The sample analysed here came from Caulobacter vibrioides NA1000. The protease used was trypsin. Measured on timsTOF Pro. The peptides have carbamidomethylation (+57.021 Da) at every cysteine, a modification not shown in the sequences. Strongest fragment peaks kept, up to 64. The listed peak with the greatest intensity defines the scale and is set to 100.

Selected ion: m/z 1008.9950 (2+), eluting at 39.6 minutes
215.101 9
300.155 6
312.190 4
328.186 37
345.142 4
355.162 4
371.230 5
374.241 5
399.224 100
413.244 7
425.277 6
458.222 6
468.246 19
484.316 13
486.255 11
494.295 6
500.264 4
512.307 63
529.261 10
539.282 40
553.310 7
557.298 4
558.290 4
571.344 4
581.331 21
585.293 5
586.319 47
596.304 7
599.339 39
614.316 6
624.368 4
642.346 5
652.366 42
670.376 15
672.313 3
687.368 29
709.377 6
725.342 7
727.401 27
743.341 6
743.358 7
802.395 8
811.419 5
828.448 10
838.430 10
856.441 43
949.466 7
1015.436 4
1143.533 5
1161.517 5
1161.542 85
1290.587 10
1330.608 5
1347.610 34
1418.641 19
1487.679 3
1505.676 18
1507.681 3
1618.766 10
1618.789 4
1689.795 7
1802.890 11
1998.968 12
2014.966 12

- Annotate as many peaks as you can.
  [(374.241, "y(3) +NIK"), (586.319, "y(5) +PD"), (687.368, "y(6) +T"), (802.395, "y(7) +D"), (949.466, "y(8) +F"), (1161.542, "y(10) +PD"), (1290.587, "y(11) +E"), (1347.610, "y(12) +G"), (1418.641, "y(13) +A"), (1505.676, "y(14) +S"), (1618.766, "y(15) +L"), (1689.795, "y(16) +A"), (1802.890, "y(17) +I"), (215.101, "b(2) +DV"), (328.186, "b(3) +I"), (399.224, "b(4) +A"), (512.307, "b(5) +L"), (599.339, "b(6) +S"), (670.376, "b(7) +A"), (727.401, "b(8) +G"), (856.441, "b(9) +E"), (1330.608, "b(13)"), (1143.533, "y(10)-H2O"), (1487.679, "y(14)-H2O"), (494.295, "b(5)-H2O"), (581.331, "b(6)-H2O"), (652.366, "b(7)-H2O"), (838.430, "b(9)-H2O"), (371.230, "a(4)"), (484.316, "a(5)"), (571.344, "a(6)"), (828.448, "a(9)"), (345.142, "internal-SAGE"), (355.162, "internal-AGEP")]

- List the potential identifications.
  DVIALSAGEPDFDTPDNIK [very high]

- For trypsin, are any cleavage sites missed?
  Zero.